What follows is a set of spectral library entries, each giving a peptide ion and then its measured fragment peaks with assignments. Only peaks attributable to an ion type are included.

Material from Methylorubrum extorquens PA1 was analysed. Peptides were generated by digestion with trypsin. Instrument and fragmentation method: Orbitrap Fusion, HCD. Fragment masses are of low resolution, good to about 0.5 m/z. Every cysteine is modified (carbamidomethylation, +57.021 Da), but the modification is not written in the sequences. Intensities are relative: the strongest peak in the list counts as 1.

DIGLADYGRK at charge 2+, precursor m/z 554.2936
[
129.19;0.03 y1-H2O
147.15;0.05 y1
201.16;1.00 a2
229.08;0.22 b2
286.14;0.59 b3
319.69;0.02 y5^2+
355.29;0.15 y6^2+
360.15;0.06 y3
371.14;0.07 a4
399.23;0.07 b4
411.74;0.10 y7^2+
440.32;0.59 y8^2+
496.79;0.08 y9^2+
523.33;0.30 y4
524.34;0.06 y4 M+1
638.28;0.27 y5
639.41;0.05 y5 M+1
709.42;0.52 y6
710.33;0.16 y6 M+1
822.60;0.10 y7
879.51;0.51 y8
880.56;0.17 y8 M+1
]
Posterior probability: 99%

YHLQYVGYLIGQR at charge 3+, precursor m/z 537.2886
[
136.17;0.91 imm Y
175.15;0.09 y1
360.19;0.88 y3
414.29;0.11 b3
473.27;1.00 y4
474.10;0.23 y4 M+1
542.45;0.24 b4
569.27;0.09 b9^2+ or y5-NH3
586.38;0.62 y5
587.40;0.12 y5 M+1
705.42;0.33 b5
706.45;0.09 b5 M+1
749.66;0.13 y6
804.46;0.12 b6
806.52;0.31 y7
807.58;0.16 y7 M+1
861.49;0.32 b7
862.42;0.09 b7 M+1
1024.57;0.29 b8
1025.49;0.12 b8 M+1
1137.80;0.16 b9
]
Posterior probability: 99%

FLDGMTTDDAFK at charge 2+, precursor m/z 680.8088
[
129.17;0.06 y1-H2O
233.13;1.00 a2
261.16;0.15 b2
294.18;0.04 y2
376.17;0.04 b3
462.20;0.06 y4-H2O
546.38;0.07 b5-H2O
607.26;0.08 y11^2+
696.37;0.08 y6
797.49;0.14 y7
798.45;0.06 y7 M+1
928.54;0.06 y8
985.56;0.17 y9
1100.43;0.44 y10
1213.71;0.04 y11
]
Posterior probability: 99%

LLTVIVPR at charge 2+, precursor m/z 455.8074
[
175.13;0.08 y1
199.18;0.82 a2
227.21;0.22 b2
255.19;0.14 y2-NH3
272.18;0.17 y2
310.24;0.20 b3-H2O
328.12;0.14 b3
354.29;0.06 y3-NH3
371.24;0.22 y3
372.10;0.05 y3 M+1
390.32;0.15 y7-H2O^2+
446.95;0.20 parent-H2O^2+
484.33;0.95 y4
485.42;0.15 y4 M+1
583.48;0.50 y5
684.57;1.00 y6
685.53;0.21 y6 M+1
]
Posterior probability: 99%

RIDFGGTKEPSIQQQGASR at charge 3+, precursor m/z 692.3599
[
129.21;0.31 a1
295.38;0.16 b5^2+
357.37;0.19 a3
385.27;0.27 b3
390.19;0.14 y4
502.69;0.70 b9^2+
514.38;0.22 b4-H2O
536.34;0.45 y10^2+
628.45;0.26 b6-H2O or y6-H2O
646.56;0.54 y6 or b6
686.52;0.44 parent-H2O^3+
774.50;0.49 y7
775.39;0.15 y7 M+1
845.82;0.31 y16^2+
974.59;0.17 y9
1004.63;0.40 b9
1005.59;0.21 b9 M+1
1071.64;1.00 y10
]
Posterior probability: 99%

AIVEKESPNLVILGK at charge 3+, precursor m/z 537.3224
[
129.20;0.27 y1-H2O
147.22;0.05 y1
157.06;1.00 a2
185.11;0.34 b2
204.09;0.19 y2
284.18;0.05 b3
317.22;0.20 y3
427.38;0.05 y8^2+
430.26;0.31 y4
529.40;0.16 y5
530.38;0.06 y5 M+1
599.50;0.35 y11^2+
624.44;0.04 y6-H2O
642.58;0.06 y6
655.03;0.13 y12-H2O^2+
664.04;0.17 y12^2+
713.60;0.45 y13^2+
756.62;0.07 y7
853.63;0.19 y8
854.72;0.05 y8 M+1
940.68;0.18 y9
941.49;0.06 y9 M+1
968.65;0.08 b9
1069.66;0.15 y10
1070.63;0.04 y10 M+1
1197.79;0.05 y11
1198.80;0.03 y11 M+1
]
Posterior probability: 99%